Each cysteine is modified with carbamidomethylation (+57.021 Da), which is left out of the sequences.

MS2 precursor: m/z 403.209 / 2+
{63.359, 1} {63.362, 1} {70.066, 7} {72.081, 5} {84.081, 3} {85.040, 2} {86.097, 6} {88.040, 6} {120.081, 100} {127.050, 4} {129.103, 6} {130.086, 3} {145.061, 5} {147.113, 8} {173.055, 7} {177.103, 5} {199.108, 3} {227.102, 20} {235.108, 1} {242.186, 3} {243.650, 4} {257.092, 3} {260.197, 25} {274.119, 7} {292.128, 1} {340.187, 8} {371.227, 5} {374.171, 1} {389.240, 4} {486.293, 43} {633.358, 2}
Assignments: 120.081 -> imm(F) | 486.293 -> y4 | 260.197 -> y2 | 227.102 -> internal PE | 340.187 -> internal PEL | 147.113 -> y1 | 173.055 -> b2 | 70.066 -> imm(P) | 86.097 -> imm(L/I) | 88.040 -> a1 | 129.103 -> y1-H2O | 145.061 -> a2 | 371.227 -> y3-H2O | 243.650 -> y4++ | 389.240 -> y3 | 199.108 -> internal PE-CO | 130.086 -> y1-NH3 | 84.081 -> imm(K-NH3) | 242.186 -> y2-H2O | 633.358 -> y5 | 292.128 -> a3 | 374.171 -> internal FPE
Best match: DGFPELK
Certainty: very strong, 99%
Formula: C37H56N8O12; Monoisotopic mass: 804.4018 Da; Explained intensity: 90%; Cleavages seen: 5 of 6; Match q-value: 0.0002; Neutral mass: 804.403 Da

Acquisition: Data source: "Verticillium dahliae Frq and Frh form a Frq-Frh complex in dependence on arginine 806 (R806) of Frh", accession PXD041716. The sample was taken from Verticillium dahliae JR2. Conditions of this sample: strain: JR2; material: mycelium; medium: simulated xylem medium; time: 2 days; extract: GFP pull-down eluate. The sample was digested using trypsin. The instrument was Q Exactive HF. Charge deconvolution was applied to those fragments whose charge was readable.